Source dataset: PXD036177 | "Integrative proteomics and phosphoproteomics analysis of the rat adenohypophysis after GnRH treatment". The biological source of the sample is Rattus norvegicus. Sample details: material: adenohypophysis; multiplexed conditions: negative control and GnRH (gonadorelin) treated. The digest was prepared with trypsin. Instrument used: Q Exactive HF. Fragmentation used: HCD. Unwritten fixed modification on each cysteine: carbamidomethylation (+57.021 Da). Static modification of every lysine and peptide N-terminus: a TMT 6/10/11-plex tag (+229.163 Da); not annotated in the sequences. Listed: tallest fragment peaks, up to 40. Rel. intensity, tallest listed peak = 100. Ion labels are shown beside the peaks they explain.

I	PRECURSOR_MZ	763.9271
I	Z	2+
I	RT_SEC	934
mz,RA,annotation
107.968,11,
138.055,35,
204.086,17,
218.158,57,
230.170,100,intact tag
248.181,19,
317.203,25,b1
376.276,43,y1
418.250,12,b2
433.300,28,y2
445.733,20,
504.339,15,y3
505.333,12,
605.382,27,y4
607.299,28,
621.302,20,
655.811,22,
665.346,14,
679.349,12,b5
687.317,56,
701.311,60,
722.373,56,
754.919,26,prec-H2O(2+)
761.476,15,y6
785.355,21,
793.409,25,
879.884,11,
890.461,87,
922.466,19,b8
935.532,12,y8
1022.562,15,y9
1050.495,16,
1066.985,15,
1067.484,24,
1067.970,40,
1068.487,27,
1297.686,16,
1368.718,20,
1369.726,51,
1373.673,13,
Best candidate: STSSSSGVTAGK
Assignment confidence: confident
PTMs: only the fixed ones; Calculated mass: 1525.8353 Da; Precursor error: +2.8 ppm; Matched intensity: 31%; Backbone bonds with an ion: 10 of 11; Protein: MICOS complex subunit Mic60 (Immt, Q3KR86); Protein positions: 34-45; Observed mass: 1525.840 Da